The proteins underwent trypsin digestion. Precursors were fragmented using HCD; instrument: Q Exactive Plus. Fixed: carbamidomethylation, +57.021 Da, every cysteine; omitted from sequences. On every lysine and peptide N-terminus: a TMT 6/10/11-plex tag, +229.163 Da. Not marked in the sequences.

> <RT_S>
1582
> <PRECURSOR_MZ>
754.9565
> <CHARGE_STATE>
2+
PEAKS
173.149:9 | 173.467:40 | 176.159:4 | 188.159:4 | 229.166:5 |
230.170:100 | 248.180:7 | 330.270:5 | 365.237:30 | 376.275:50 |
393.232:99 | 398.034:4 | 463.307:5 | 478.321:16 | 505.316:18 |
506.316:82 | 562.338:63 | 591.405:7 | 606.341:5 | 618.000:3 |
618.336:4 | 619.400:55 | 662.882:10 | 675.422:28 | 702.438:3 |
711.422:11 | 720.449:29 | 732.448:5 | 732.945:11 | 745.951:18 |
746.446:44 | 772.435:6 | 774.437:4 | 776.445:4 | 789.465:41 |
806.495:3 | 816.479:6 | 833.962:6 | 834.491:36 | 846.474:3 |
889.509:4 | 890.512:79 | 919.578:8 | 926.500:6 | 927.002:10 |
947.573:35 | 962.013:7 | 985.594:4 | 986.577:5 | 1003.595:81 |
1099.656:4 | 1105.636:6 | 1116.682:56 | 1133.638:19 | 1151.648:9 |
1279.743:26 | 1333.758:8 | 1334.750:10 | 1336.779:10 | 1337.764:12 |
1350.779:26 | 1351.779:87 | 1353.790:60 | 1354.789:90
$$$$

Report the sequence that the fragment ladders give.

Since the precursor at m/z 754.9565 has charge 2+, its neutral mass is 1507.898 Da.

y series, C-terminal end first, starting from the mass of water plus a proton (19.018):
y1 376.275: +357.257 = K(+229.16)
y2 505.316: +129.041 = E
y3 562.338: +57.022 = G
y4 675.422: +113.084 = L/I
y5 789.465: +114.043 = N
y6 890.512: +101.047 = T
y7 1003.595: +113.083 = L/I
y8 1116.682: +113.087 = L/I
Gap from the last y ion to MH+: 392.22 = Y with the terminal +229.16

From the N-terminus, the b series, with one proton (1.007) as its origin:
b1 393.232: +392.225 = Y with the terminal +229.16
b2 506.316: +113.084 = L/I
b3 619.400: +113.084 = L/I
b4 720.449: +101.049 = T
b5 834.491: +114.042 = N
b6 947.573: +113.082 = L/I
b ion 1133.638: +186.065 = a mass that would fit W, or A + D, or E + G
Last b ion to whole peptide (MH+, less water): 357.26 = K(+229.16)

The sequence assigned to this spectrum is YILTNLGEK, and its computed mass is 1507.902 Da. The steps do not tell L from I, so the letters chosen there are not shown by the ladders.

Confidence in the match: 0.99
Peak annotations: intact tag at 230.17, b1 at 393.23, b2 at 506.32, y7 at 1003.60, y6 at 890.51, y3 at 562.34, y8 at 1116.68, b3 at 619.40, y1 at 376.28, prec-NH3++ at 746.45, y5 at 789.47, b5 at 834.49, b6 at 947.57, a1 at 365.24, b4 at 720.45, y4 at 675.42, b8 at 1133.64, prec-H2O++ at 745.95, y2 at 505.32, a2 at 478.32, a6 at 919.58, a3 at 591.41, a8 at 1105.64, y5-NH3 at 772.44, b5-H2O at 816.48, b7-H2O at 986.58, y8-NH3 at 1099.66, y7-H2O at 985.59, b4-H2O at 702.44, a5 at 806.50